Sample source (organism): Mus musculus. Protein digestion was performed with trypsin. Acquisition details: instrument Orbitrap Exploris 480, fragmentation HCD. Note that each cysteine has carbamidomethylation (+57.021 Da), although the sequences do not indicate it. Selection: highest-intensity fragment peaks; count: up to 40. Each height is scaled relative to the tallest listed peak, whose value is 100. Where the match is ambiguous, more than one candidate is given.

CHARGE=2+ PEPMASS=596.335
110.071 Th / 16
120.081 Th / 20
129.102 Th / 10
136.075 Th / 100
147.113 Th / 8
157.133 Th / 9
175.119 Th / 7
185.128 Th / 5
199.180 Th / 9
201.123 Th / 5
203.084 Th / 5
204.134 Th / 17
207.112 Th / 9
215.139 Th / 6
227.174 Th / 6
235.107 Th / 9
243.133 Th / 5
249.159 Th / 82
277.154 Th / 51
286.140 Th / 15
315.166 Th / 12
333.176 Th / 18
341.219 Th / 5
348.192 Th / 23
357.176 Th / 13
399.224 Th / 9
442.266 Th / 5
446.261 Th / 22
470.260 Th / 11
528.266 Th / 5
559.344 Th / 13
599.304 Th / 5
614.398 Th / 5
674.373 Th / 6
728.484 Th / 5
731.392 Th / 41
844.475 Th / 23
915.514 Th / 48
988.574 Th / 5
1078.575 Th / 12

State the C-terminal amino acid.
That is lysine (K).

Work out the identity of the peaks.
147.113 (y1 +K); 204.134 (y2 +G); 333.176 (y3 +E); 446.261 (y4 +L); 559.344 (y5 +I); 674.373 (y6 +D); 731.392 (y7 +G); 844.475 (y8 +I); 915.514 (y9 +A); 1078.575 (y10 +Y); 277.154 (b2 +IY); 348.192 (b3 +A); 129.102 (y1-H2O); 315.166 (y3-H2O); 249.159 (a2); 157.133 (int(AI-CO)); 185.128 (int(AI)); 199.180 (int(IL-CO)); 207.112 (int(YA-CO)); 215.139 (int(LE-CO)); 227.174 (int(IL)); 235.107 (int(YA)); 243.133 (int(LE)); 286.140 (int(IGD)); 357.176 (int(AIGD)); 399.224 (int(IGDI)); 136.075 (Imm-Y)

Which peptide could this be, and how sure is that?
IYAIGDILEGK (high)